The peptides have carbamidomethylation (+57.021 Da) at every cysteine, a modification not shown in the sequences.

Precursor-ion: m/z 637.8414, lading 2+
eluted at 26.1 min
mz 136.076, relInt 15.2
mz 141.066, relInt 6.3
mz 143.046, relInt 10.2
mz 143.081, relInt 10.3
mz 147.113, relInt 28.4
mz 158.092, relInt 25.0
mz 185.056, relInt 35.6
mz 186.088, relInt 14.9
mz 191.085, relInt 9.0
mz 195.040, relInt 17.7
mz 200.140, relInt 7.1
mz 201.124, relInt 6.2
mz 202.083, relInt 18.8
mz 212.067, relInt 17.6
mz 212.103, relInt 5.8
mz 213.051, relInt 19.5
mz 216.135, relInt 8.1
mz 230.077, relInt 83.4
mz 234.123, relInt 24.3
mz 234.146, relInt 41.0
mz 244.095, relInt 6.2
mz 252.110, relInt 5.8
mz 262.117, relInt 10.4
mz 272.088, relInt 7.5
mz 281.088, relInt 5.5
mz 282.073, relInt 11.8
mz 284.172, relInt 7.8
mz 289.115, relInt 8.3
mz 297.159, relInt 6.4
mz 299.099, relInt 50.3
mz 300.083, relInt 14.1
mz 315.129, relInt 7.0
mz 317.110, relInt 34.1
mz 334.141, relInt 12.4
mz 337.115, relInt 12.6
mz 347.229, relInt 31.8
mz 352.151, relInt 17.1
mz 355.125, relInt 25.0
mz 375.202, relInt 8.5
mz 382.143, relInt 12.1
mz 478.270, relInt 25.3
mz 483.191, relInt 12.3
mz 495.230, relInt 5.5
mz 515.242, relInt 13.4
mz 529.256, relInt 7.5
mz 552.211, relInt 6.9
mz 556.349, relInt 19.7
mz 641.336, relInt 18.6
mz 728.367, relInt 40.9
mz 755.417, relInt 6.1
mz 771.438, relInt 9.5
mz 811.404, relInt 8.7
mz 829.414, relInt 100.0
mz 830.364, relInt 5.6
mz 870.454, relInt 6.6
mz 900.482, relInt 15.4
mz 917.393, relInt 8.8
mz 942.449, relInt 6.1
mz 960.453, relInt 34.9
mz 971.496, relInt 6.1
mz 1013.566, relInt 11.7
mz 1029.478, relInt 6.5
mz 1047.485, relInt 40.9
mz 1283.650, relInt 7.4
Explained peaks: y1 = 147.113, y5 = 556.349, y7 = 771.438, y8 = 900.482, y9 = 1013.566, b2 = 262.117, b3 = 375.202, a2 = 234.123
ID: NFLESQPQALK
Match confidence: 90%
Alternatives: none
Modified residues: none | Elemental formula: C57H91N15O18 | Theoretical neutral mass: 1273.6667 Da | Matched intensity: 11% | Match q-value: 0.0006
Probable co-eluting peptide: DNSMTSYMLSK, charge 2, m/z 638.78; its peaks: b2 = 230.077, y2 = 234.146, b3 = 317.110, y3 = 347.229, y4 = 478.270, y5 = 641.336, y6 = 728.367, y7 = 829.414, y8 = 960.453, y9 = 1047.485

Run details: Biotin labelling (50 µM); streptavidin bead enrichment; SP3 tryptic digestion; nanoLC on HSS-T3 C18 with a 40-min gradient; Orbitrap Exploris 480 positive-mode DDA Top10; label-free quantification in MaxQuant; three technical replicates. Experimental condition: organism: Plasmodium falciparum; strain: NF54; extract: streptavidin pull-down of biotinylated proteins; method: nanoLC-MS/MS Orbitrap Exploris 480 DDA positive mode. Proteolysis was carried out with trypsin. Fragmentation mode: HCD.